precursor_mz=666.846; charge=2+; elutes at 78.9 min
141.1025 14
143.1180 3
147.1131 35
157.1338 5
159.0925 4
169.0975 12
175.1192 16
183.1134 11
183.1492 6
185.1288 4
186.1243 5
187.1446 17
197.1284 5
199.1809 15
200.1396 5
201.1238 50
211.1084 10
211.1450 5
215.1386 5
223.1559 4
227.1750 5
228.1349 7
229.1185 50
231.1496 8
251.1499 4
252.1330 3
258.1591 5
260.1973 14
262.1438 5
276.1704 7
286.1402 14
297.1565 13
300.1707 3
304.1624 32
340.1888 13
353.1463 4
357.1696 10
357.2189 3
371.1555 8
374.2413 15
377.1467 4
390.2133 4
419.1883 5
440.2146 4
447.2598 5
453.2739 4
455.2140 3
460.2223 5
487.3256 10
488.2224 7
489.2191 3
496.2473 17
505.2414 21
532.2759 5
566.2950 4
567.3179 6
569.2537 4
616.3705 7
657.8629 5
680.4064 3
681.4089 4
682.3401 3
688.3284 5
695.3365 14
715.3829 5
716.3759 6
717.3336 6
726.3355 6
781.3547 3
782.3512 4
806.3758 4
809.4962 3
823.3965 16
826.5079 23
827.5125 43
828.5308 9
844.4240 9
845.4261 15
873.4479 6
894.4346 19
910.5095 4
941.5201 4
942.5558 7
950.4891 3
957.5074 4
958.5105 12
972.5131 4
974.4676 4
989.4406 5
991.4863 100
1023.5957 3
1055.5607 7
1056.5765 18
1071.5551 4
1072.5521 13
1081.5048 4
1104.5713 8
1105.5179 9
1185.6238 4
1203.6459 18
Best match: EVIPAQYLDER, probability 0.99
Formula: C59H93N15O20; Calculated mass: 1331.6721 Da; Intensity explained: 39%; Bonds covered: 10 of 10; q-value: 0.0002; Organism: Bombyx mori
Explained peaks: 175.1192 y1, 201.1238 a2, 211.1084 b2-H2O, 229.1185 b2, 297.1565 int(PAQ), 304.1624 y2, 419.1883 y3, 460.2223 int(PAQY), 496.2473 y8++, 532.2759 y4, 688.3284 int(PAQYLD), 695.3365 y5, 806.3758 y6-NH3, 823.3965 y6, 894.4346 y7, 974.4676 y8-NH3, 991.4863 y8, 1104.5713 y9, 1185.6238 y10-H2O, 1203.6459 y10
Probable co-eluting peptide: KFNDPIEINLK, charge 2, m/z 665.87; its peaks: 147.1131 y1, 260.1973 y2, 276.1704 b2, 374.2413 y3, 390.2133 b3, 487.3256 y4, 505.2414 b4, 616.3705 y5, 715.3829 b6, 826.5079 y7, 844.4240 b7, 957.5074 b8, 1071.5551 b9

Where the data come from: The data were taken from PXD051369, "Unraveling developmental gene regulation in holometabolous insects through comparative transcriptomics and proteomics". The origin of the sample is Bombyx mori. Sample conditions: material: whole animal; time: egg, freshly laid (white); stage: egg. The peptides result from digestion with trypsin. Spectra were acquired by HCD fragmentation; the instrument was Orbitrap Exploris 480.